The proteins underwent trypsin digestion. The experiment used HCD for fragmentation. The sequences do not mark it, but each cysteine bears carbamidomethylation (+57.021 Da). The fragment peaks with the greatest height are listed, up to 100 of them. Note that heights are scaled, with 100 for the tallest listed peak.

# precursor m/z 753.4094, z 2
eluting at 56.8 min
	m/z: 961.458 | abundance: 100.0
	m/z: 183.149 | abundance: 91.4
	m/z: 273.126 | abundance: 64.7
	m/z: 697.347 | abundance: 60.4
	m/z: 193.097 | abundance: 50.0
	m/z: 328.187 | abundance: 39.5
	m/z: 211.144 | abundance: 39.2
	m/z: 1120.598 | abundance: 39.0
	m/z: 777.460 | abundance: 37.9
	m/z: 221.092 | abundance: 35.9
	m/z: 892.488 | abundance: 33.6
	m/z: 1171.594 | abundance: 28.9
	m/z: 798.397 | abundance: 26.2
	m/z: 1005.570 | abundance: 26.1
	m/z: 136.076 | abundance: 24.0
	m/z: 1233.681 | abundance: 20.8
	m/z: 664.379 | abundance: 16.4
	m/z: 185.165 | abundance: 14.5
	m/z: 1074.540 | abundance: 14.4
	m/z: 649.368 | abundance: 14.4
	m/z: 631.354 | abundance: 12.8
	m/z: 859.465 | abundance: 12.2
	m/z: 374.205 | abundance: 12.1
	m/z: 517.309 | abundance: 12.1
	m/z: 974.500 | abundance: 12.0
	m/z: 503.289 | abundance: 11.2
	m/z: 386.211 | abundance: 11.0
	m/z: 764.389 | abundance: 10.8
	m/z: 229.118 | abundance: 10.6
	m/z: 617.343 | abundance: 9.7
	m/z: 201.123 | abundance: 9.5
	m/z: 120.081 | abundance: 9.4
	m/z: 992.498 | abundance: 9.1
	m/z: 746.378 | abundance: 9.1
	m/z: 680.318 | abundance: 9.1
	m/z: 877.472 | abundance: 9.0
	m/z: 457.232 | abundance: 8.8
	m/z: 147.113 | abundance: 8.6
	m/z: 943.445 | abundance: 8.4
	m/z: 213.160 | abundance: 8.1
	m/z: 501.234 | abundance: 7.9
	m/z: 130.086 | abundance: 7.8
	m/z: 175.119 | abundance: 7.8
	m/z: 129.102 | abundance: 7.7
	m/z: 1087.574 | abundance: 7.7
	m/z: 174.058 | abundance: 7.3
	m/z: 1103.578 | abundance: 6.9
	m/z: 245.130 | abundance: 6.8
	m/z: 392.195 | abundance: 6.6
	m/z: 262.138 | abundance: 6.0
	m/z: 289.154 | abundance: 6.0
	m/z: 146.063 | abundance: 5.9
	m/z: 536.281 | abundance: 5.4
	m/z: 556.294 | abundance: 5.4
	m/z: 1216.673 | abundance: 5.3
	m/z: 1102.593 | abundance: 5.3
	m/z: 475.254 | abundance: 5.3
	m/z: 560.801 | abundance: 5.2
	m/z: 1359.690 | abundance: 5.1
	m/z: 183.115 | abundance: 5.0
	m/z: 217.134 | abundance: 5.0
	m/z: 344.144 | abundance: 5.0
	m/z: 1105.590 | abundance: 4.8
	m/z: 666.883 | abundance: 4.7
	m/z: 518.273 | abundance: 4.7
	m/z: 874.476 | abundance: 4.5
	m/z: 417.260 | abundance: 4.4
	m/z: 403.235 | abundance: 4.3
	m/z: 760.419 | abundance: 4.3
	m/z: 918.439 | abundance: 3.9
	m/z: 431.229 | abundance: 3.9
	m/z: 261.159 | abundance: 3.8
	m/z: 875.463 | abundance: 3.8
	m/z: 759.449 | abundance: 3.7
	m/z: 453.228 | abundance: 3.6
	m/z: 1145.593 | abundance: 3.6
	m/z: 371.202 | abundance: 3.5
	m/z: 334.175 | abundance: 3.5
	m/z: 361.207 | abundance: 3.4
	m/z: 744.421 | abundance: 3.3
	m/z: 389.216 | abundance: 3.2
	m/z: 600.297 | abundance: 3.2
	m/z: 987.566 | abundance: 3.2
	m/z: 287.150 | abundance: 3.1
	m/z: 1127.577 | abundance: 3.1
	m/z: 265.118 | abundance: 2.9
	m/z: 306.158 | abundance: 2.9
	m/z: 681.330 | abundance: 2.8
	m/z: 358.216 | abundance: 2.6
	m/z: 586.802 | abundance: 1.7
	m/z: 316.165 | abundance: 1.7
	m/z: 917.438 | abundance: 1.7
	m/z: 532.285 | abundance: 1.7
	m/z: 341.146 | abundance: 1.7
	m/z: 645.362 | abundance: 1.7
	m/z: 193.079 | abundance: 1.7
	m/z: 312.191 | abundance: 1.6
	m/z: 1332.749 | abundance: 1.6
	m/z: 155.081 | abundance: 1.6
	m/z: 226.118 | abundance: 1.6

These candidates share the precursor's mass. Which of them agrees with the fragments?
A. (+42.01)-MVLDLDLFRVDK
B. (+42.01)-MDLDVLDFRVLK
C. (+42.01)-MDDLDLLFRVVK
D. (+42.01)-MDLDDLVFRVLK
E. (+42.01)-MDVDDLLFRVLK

(+42.01)-MVLDLDLFRVDK, option A. Ion types: b and y; matched: 21 for A, 6 for B, 5 for C, 5 for D and 5 for E.

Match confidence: 0.90
Annotated peaks:
b2: 273.126
int. VLD: 328.187
y9: 1120.598
y6: 777.460
y7: 892.488
y8: 1005.570
y10: 1233.681
y5: 664.379
y4: 517.309
y8 2+: 503.289
b3: 386.211
y10 2+: 617.343
imm F: 120.081
y1: 147.113
b4: 501.234
y1-NH3: 130.086
y1-H2O: 129.102
b1: 174.058
y9-NH3: 1103.578
a2: 245.130
y2: 262.138
a1: 146.063
y9-H2O: 1102.593
y9 2+: 560.801
b11: 1359.690
int. DLD: 344.144
y11 2+: 666.883
int. FRVD: 518.273
y7-H2O: 874.476
int. LFR: 417.260
y7-NH3: 875.463
y6-H2O: 759.449
b9: 1145.593
int. RVD: 371.202
y3: 361.207
y8-H2O: 987.566
b9-H2O: 1127.577
a3: 358.216
int. DLFR: 532.285
y11: 1332.749
Probable second peptide in the scan: GYIPIYTPFFMR, 2+, precursor 752.88. Ions: y1 175.119, b2 221.092, y2 306.158, b3 334.175, b4 431.229, y3 453.228, y4 600.297, y5 697.347, y6 798.397, y7 961.458, y8 1074.540, y9 1171.594